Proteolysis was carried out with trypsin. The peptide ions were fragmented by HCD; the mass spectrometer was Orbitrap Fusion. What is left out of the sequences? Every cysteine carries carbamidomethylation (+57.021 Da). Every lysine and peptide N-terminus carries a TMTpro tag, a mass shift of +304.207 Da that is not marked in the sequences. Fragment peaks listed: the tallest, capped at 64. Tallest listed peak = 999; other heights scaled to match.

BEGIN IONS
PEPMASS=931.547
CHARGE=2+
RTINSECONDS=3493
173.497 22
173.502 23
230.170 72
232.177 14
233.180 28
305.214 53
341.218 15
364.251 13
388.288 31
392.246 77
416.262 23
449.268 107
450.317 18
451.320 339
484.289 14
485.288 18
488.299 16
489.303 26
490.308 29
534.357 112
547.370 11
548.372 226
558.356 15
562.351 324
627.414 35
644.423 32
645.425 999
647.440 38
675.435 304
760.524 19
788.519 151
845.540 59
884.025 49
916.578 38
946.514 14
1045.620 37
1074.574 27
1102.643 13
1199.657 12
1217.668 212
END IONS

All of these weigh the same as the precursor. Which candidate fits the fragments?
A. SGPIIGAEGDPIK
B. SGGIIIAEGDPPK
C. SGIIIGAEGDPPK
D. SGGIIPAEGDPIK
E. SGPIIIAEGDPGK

Chosen: C (SGIIIGAEGDPPK).

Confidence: 0.99
Ion assignments:
* 645.43 = y3
* 451.32 = y1
* 562.35 = b3
* 675.44 = b4
* 548.37 = y2
* 1217.67 = b10
* 788.52 = b5
* 534.36 = a3
* 449.27 = b2
* 392.25 = b1
* 845.54 = b6
* 305.21 = intact tag
* 647.44 = a4
* 916.58 = b7
* 1045.62 = b8
* 627.41 = y3-H2O
* 1074.57 = y8
* 760.52 = a5
* 946.51 = y6
* 364.25 = a1
* 1102.64 = b9
* 1199.66 = b10-H2O